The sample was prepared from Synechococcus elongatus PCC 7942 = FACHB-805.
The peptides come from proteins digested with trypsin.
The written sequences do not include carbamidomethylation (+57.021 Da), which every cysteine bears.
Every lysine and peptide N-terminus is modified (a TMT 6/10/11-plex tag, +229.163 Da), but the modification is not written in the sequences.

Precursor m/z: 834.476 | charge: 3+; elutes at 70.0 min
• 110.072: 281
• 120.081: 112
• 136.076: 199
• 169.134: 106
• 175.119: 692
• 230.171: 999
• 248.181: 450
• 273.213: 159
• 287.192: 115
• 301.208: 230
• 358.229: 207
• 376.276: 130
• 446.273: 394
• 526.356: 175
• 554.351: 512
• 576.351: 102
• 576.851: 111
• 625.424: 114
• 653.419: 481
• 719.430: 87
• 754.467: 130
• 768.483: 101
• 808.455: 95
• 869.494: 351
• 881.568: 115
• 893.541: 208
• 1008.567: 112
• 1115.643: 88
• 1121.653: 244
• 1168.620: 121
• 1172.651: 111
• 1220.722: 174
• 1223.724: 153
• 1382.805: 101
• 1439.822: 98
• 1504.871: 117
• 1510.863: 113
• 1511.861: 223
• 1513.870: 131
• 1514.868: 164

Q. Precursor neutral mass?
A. The calculation (m/z − 1.00728) × 3 returns 2500.406 Da.

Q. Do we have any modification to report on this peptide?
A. Modifications to report: none.

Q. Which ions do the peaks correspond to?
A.
230.171	whole tag
175.119	y1
554.351	b4
653.419	b5
869.494	b7
1121.653	y7
301.208	b1
893.541	y5
358.229	b2
526.356	a4
1220.722	y8
273.213	a1
754.467	b6
1168.620	b10
1504.871	y11
625.424	a5
1008.567	y6
120.081	F immonium
808.455	y12-NH3^2
719.430	internal DVKF

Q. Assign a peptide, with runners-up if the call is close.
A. AGPVVTDQGNLVLDVKFDR (prob. 99%)

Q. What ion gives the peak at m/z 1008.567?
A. m/z: 1008.567 | Ion: y6 | Description: the last 6 residues (DVKFDR), charge 1+

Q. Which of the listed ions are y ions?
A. y1, y5, y6, y7, y8 and y11.

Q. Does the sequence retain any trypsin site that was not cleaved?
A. Missed cleavages: 1; C-terminal to K16.

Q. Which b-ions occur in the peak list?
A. b1, b2, b4, b5, b6, b7 and b10.